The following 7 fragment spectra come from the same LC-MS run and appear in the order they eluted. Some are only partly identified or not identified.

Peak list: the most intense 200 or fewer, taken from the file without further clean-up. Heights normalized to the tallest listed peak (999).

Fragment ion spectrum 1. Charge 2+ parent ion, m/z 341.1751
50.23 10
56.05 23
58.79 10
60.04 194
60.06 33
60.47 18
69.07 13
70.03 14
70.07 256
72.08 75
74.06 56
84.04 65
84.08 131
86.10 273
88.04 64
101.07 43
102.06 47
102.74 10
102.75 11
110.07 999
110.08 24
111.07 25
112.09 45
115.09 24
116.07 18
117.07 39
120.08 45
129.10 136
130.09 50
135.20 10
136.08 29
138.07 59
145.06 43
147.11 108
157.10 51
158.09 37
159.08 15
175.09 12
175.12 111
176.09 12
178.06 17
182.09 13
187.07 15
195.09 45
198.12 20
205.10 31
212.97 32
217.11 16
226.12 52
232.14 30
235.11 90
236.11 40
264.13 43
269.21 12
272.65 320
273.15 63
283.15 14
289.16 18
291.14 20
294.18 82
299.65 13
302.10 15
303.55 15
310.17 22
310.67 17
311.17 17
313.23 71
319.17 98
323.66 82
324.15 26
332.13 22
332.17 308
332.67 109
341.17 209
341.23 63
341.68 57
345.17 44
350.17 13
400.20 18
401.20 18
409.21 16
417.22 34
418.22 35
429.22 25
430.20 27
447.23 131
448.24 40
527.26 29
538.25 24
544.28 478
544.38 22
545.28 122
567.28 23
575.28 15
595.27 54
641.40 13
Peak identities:
70.07	P immonium
74.06	T immonium
110.07	H immonium
111.07	H immonium isotope
112.09	R-NH3 immonium
158.09	y1-NH3
159.08	int GT
175.12	y1
217.11	b2-H2O
232.14	y2
264.13	y6-NH3++
272.65	y6++
273.15	y6++ isotope
289.16	y3
332.17	parent-H2O++
332.67	parent-H2O++ isotope
341.17	parent++
341.68	parent++ isotope
429.22	y5-H2O
430.20	y5-NH3
447.23	y5
527.26	y6-NH3
544.28	y6
545.28	y6 isotope
Peptide candidates:
  HPGTGGR [likely]

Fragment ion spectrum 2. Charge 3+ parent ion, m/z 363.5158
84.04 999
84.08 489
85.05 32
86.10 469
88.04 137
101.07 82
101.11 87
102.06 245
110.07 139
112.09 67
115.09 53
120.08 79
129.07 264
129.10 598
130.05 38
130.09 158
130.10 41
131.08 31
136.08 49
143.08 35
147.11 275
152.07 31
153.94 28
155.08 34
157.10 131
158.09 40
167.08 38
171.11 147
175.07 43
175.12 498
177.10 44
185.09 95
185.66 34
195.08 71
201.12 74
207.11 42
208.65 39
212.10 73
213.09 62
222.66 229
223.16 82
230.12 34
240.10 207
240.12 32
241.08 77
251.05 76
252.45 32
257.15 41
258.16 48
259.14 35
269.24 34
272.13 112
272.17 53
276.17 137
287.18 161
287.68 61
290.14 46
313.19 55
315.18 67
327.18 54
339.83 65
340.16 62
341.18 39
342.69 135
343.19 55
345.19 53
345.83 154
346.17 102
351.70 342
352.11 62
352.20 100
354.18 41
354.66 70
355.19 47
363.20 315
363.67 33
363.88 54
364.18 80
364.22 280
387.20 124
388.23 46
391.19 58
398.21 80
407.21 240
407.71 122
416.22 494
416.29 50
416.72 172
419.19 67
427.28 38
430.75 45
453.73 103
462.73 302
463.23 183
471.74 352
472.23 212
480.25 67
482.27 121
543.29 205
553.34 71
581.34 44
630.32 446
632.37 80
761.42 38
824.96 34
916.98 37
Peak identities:
84.04	E-H2O immonium
85.05	E-H2O immonium isotope
86.10	L/I immonium
101.07	Q immonium
102.06	a1
112.09	R-NH3 immonium
158.09	y1-NH3
175.12	y1
222.66	y3++
223.16	y3++ isotope
240.10	b2-H2O
241.08	b2-NH3
287.18	y4++
287.68	y4++ isotope
342.69	y5-H2O++
343.19	y5-H2O++ isotope
351.70	y5++
352.20	y5++ isotope
407.21	y6-H2O++
407.71	y6-NH3++
416.22	y6++
416.72	y6++ isotope
427.28	y3-NH3
471.74	y7-NH3++
472.23	y7-NH3++ isotope
480.25	y7++
Peptide candidates:
  EQEEELRR [confident]

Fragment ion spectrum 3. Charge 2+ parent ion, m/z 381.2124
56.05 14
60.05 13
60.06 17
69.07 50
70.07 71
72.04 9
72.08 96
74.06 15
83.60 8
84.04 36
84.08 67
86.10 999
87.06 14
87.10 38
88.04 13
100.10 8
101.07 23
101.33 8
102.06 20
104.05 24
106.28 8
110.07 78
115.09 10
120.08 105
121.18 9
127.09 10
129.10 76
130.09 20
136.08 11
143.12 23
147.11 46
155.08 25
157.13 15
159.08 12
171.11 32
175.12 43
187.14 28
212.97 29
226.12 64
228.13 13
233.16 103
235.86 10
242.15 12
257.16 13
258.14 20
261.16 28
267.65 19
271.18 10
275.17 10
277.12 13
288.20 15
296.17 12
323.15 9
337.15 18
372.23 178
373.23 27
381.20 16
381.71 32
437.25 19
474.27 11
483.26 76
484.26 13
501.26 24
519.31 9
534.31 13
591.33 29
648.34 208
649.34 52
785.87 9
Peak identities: -
Peptide candidates: no peptide assigned

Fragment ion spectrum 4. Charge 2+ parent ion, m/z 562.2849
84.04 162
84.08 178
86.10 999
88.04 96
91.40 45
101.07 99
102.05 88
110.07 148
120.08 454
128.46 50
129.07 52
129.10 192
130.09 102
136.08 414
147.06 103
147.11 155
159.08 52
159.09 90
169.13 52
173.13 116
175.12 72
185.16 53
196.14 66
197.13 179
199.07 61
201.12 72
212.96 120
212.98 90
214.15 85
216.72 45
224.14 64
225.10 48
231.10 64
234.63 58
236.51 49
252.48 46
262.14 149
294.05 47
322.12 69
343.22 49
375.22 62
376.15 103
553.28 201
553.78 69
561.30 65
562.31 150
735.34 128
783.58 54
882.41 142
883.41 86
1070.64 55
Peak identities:
84.04	Q-NH3 immonium
84.08	K-NH3 immonium
86.10	L/I immonium
88.04	D immonium
101.07	a1
120.08	F immonium
129.10	y1-H2O
130.09	y1-NH3
147.11	y1
159.09	W immonium
214.15	a2
224.14	b2-H2O
262.14	y2
322.12	int FC(pam)
375.22	y3
553.28	parent-H2O++
553.78	parent-H2O++ isotope
735.34	y5
882.41	y6
883.41	y6 isotope
Peptide candidates:
  QLFC(pam)WIDK [possible]
  QLFC(pam)WLDK [possible]
Mass alone cannot separate the I and L versions.

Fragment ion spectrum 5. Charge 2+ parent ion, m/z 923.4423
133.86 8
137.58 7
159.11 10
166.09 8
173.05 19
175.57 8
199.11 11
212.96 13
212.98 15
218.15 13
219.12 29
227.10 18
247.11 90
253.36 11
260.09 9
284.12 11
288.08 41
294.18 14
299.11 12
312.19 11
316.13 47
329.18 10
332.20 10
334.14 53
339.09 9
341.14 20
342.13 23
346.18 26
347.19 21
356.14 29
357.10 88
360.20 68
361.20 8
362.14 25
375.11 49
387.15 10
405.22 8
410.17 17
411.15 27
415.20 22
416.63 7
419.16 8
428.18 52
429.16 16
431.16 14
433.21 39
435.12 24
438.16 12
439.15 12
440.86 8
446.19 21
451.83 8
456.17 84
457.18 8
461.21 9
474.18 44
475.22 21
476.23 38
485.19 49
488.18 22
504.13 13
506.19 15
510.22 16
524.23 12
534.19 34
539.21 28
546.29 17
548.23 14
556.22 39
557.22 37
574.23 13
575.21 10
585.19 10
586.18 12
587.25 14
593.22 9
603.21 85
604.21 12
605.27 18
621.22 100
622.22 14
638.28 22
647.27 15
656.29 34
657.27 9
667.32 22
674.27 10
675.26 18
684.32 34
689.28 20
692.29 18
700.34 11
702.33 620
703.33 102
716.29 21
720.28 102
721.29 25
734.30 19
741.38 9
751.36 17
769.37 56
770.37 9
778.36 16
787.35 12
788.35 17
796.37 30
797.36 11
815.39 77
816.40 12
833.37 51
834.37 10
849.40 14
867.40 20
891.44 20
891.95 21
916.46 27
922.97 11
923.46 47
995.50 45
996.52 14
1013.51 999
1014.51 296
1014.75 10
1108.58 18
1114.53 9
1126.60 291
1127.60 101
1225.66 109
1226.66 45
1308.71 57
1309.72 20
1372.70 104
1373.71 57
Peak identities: -
Peptide candidates: not identified

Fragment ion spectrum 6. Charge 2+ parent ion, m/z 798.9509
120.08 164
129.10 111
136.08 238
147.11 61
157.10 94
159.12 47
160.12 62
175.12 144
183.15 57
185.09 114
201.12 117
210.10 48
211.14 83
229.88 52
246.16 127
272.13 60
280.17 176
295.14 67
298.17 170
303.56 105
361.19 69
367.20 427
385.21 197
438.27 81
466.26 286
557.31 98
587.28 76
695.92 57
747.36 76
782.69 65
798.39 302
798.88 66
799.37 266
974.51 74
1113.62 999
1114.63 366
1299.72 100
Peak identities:
129.10	y1-H2O
147.11	y1
157.10	a2
183.15	int PI-CO
185.09	b2
201.12	int IS
211.14	int PI
280.17	b3-H2O
298.17	b3
367.20	b4-H2O
385.21	b4
466.26	b5-H2O
557.31	y12++
1113.62	y12
1114.63	y12 isotope
1299.72	y14
Peptide candidates:
  SPISVPGGSALISNLGK [probable]

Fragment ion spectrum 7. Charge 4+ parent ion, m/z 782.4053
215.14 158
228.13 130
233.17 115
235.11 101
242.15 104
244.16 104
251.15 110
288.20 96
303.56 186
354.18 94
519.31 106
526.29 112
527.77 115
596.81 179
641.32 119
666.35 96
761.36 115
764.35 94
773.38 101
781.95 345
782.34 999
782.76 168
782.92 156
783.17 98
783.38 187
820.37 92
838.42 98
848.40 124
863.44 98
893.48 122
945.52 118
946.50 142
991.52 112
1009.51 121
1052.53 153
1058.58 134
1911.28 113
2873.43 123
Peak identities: -
Peptide candidates: not identified

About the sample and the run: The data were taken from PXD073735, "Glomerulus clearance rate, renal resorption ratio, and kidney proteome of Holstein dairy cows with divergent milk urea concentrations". Sample origin: Bos taurus. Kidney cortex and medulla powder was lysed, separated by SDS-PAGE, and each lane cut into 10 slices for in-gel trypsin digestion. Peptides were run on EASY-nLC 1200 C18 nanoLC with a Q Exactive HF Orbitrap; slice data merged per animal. Sample details: strain: German Holstein; material: kidney cortex and medulla; medium: total mixed ration, 15% crude protein. The sample was digested using trypsin. Tandem mass spectra were obtained on Q Exactive HF.